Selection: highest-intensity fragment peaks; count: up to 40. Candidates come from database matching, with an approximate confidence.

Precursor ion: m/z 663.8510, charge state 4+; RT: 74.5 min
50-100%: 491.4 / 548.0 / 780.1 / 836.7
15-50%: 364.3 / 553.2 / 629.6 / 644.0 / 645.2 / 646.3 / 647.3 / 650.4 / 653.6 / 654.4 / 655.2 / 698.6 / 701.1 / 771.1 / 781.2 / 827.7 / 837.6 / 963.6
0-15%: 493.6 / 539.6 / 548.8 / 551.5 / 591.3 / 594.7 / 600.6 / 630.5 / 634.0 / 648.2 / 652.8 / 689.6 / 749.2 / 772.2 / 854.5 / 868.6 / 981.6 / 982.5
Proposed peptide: INNIADINLIYPETTLTVTYDQK (prob. 0.90)
Error: +2.1 ppm
Share of listed intensity explained: 54%
Peak annotations:
b9(2+) 491.4
b10(2+) 548.0
y4 553.2
b11(2+) 629.6
y5 654.4
y5 M+1 655.2
y12(2+) 698.6
y13(2+) 780.1
y14(2+) 836.7
y7 854.5
b8 868.6
b9-18 963.6
b9 981.6
b9 M+1 982.5

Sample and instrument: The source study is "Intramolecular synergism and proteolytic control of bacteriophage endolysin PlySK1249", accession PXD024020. The study's record names Streptococcus agalactiae FSL S3-026 and Streptococcus dysgalactiae subsp. equisimilis SK1249. Peptides were produced with trypsin as the protease. Fragment tolerance: 0.5 m/z.